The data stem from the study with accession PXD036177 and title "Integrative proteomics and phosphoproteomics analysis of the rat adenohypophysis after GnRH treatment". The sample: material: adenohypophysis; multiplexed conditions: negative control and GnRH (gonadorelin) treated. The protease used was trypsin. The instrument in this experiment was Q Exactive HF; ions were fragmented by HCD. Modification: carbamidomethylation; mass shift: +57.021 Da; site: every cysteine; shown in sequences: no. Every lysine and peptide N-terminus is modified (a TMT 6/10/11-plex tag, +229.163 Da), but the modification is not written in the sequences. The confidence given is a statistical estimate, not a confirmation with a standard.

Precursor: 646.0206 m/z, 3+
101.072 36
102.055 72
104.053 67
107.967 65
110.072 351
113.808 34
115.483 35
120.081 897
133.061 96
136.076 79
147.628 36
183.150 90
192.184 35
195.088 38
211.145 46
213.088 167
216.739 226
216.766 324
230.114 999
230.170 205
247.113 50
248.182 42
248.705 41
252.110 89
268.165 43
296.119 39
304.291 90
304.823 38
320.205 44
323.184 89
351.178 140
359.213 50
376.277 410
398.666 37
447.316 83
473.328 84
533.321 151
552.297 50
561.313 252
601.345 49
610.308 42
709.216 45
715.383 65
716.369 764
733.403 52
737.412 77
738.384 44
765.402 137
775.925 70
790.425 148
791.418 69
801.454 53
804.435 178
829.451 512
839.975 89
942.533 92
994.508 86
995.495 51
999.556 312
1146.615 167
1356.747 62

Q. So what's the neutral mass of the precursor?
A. 1935.040 Da. Working: subtract the proton mass 1.00728 from the m/z, then multiply by 3.

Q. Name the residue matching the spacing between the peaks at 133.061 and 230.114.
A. The spacing comes out at 97.053. That corresponds to proline (P), residue mass 97.053.

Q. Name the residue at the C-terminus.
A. Asparagine (N)

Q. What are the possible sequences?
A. ELEDLLGFPLHGGVPN
Probability correct: 99%
Alternative assignments: none close

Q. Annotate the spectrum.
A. 102.06 [Imm-E]; 110.07 [Imm-H]; 120.08 [Imm-F]; 133.06 [y1]; 183.15 [int. PL-CO]; 195.09 [int. HG]; 211.15 [int. PL]; 213.09 [y2-NH3]; 230.11 [y2]; 230.17 [tag ion]; 252.11 [int. HGG]; 351.18 [int. HGGV]; 359.21 [b1]; 561.31 [int. PLHGGV]; 601.35 [b3]; 716.37 [b4]; 775.93 [b12++]; 790.43 [y8]; 801.45 [a5]; 804.44 [b13++]; 829.45 [b5]; 942.53 [b6]; 994.51 [y10]; 999.56 [b7]; 1146.62 [b8]; 1356.75 [b10]

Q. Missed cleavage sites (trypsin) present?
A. Missed cleavages: none.

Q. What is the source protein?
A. Acyl-CoA dehydrogenase family, member 10 (Acad10, A0ABZ3NNP8), residues 240 to 255; the same sequence is also encoded elsewhere (other genes: 1).